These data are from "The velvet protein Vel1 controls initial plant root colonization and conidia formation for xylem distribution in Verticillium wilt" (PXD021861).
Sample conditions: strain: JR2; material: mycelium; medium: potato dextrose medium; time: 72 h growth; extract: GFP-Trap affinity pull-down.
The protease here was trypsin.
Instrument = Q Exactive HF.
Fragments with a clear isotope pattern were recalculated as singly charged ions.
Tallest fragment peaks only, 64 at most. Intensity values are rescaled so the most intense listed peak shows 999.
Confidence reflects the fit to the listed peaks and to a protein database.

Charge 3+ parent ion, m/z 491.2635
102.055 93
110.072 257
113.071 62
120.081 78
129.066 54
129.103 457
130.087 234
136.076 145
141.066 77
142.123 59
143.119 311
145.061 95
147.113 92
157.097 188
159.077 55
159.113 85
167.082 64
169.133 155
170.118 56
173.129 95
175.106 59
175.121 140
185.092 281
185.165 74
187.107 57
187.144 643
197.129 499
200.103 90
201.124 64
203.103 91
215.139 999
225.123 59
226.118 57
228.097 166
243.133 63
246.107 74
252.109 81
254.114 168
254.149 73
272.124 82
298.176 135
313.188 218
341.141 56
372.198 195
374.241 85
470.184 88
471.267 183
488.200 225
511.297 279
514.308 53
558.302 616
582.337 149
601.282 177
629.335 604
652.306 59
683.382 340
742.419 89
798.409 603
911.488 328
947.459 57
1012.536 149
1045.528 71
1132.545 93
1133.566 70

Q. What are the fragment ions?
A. y1 +K 147.113, y3 +NL 374.241, y4 +H 511.297, y5 +A 582.337, y6 +T 683.382, y7 +D 798.409, y8 +L 911.488, y9 +T 1012.536, b2 +SG 145.061, b3 +T 246.107, y1-H2O 129.103, y1-NH3 130.087, b3-H2O 228.097, imm. H 110.072

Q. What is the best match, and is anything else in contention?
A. SGTLTTLDTAHNLK (99%)